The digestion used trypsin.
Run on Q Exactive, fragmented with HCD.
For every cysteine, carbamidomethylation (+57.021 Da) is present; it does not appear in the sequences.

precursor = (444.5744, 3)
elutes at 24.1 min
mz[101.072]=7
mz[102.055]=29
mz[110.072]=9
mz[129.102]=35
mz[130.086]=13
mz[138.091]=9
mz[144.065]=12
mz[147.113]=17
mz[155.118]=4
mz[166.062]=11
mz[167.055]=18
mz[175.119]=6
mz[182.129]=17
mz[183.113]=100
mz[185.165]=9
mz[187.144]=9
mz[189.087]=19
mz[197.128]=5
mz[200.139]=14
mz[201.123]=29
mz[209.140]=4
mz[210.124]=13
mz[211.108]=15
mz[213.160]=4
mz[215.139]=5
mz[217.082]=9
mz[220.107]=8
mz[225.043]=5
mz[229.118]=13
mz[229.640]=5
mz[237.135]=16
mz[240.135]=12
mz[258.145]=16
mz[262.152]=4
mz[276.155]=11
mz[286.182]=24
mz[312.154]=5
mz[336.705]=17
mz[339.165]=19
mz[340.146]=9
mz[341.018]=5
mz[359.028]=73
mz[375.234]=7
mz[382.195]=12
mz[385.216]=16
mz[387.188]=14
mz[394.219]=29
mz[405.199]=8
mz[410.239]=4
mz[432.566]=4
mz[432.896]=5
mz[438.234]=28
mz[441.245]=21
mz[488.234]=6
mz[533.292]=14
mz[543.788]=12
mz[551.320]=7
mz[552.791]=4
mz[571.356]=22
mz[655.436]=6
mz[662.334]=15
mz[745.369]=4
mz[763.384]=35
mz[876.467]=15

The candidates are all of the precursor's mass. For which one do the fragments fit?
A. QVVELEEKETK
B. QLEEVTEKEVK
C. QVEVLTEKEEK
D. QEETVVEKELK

The answer is C.

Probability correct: 0.99
Peaks accounted for: 101.072 = a1; 102.055 = imm E; 129.102 = y1-H2O; 130.086 = y1-NH3; 147.113 = y1; 200.139 = a2; 210.124 = b2-H2O; 211.108 = b2-NH3; 258.145 = y2-H2O; 276.155 = y2; 339.165 = b3-H2O; 382.195 = y6++; 387.188 = y3-H2O; 405.199 = y3; 438.234 = b4-H2O; 488.234 = internal TEKE; 533.292 = y4; 543.788 = y9-H2O++; 551.320 = b5-H2O; 552.791 = y9++; 662.334 = y5; 745.369 = y6-H2O; 763.384 = y6; 876.467 = y7